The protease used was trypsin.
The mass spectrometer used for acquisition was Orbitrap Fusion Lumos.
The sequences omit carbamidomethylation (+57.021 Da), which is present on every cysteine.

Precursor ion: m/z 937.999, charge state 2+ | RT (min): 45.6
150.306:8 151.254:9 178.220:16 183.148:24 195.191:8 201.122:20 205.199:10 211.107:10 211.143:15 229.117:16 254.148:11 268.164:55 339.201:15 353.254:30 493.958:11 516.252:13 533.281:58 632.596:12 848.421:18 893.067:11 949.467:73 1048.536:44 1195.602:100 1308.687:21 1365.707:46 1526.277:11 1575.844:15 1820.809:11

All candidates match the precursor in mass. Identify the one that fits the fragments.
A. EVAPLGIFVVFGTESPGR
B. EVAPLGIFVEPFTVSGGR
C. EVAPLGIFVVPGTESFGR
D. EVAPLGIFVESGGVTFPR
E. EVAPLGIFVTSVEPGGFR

The peptide is EVAPLGIFVTSVEPGGFR (E).

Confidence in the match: confident, 99%
Annotation: y5+ (533.281); y8+ (848.421); y9+ (949.467); y10+ (1048.536); y11+ (1195.602); y12+ (1308.687); y13+ (1365.707); y15+ (1575.844); b2+ (229.117); y5-NH3+ (516.252); b2-H2O+ (211.107); a2+ (201.122); internal PL-CO (183.148); internal PL (211.143); internal VAP (268.164); internal APLG (339.201)